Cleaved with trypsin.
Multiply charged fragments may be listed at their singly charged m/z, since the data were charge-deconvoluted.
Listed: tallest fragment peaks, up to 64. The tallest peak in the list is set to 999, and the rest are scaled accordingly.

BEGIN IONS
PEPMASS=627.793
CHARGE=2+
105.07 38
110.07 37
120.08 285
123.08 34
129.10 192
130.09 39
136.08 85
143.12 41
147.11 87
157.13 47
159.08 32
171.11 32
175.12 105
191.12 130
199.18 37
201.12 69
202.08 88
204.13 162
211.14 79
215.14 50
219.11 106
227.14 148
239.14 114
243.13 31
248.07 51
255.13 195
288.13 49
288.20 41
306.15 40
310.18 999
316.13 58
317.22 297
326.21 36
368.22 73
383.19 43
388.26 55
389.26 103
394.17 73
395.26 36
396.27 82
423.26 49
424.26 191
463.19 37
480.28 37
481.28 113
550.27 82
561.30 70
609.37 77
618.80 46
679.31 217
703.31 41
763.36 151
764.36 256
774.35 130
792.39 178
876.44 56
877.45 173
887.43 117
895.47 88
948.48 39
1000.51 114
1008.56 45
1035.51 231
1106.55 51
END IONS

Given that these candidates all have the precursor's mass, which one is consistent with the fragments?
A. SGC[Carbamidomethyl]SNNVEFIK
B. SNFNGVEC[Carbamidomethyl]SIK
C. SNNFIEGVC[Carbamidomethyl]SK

Answer: C (SNNFIEGVC[Carbamidomethyl]SK). Matching the b and y ions to the spectrum gives 1 for A, 4 for B and 8 for C.

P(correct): 99%
Fragment annotation: 120.08: imm F, 129.10: y(1)-H2O, 130.09: y(1)-NH3, 147.11: y(1), 202.08: b(2), 316.13: b(3), 394.17: y(3), 463.19: b(4), 550.27: y(5), 679.31: y(6), 792.39: y(7)